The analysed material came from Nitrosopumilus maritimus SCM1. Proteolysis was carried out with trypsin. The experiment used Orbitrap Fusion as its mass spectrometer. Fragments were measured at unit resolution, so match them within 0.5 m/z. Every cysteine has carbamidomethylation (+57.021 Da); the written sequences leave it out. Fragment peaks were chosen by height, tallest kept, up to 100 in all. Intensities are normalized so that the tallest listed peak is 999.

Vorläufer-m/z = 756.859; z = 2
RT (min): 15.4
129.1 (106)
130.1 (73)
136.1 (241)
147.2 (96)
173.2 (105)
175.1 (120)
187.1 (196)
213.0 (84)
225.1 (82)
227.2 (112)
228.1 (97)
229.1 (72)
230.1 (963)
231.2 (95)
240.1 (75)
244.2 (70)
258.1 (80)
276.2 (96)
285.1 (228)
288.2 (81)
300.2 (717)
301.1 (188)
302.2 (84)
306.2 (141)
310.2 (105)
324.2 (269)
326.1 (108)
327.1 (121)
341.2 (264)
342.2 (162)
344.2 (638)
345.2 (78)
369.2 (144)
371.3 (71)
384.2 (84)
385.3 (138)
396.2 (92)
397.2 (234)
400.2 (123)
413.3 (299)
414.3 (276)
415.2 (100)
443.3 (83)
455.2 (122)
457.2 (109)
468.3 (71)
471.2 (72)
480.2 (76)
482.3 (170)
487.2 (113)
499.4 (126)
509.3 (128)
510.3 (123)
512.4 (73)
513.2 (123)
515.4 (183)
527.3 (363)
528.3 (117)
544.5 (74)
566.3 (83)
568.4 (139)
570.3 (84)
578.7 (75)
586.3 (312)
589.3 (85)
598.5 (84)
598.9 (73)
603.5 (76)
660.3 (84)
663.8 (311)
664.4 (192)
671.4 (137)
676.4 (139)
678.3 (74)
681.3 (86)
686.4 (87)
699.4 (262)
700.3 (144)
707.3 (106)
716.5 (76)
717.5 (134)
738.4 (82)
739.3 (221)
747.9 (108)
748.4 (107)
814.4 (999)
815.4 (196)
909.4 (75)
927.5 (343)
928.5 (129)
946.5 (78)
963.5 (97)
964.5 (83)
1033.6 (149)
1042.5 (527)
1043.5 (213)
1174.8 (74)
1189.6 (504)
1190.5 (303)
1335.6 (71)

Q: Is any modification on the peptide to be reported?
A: No modification to report.

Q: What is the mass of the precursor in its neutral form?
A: Applying (m/z − 1.00728) × 2 yields 1511.703 Da.

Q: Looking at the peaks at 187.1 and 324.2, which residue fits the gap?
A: They sit 137.1 apart, and that matches histidine (H) (residue mass 137.1).

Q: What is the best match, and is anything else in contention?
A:
#1 VSHFDIPSDNPER, very strong

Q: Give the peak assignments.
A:
  814.4 y7
  1042.5 y9
  1189.6 y10
  927.5 y8
  586.3 b5
  663.8 y11(2+)
  1190.5 y10 isotope
  324.2 b3
  699.4 b6
  1043.5 y9 isotope
  815.4 y7 isotope
  187.1 b2
  515.4 y4
  306.2 b3-H2O
  568.4 b5-H2O
  671.4 a6
  717.5 y6
  928.5 y8 isotope
  175.1 y1
  747.9 p-H2O(2+)
  707.3 y12(2+)
  681.3 b6-H2O
  384.2 y3-NH3
  443.3 a4
  909.4 y8-H2O
  471.2 b4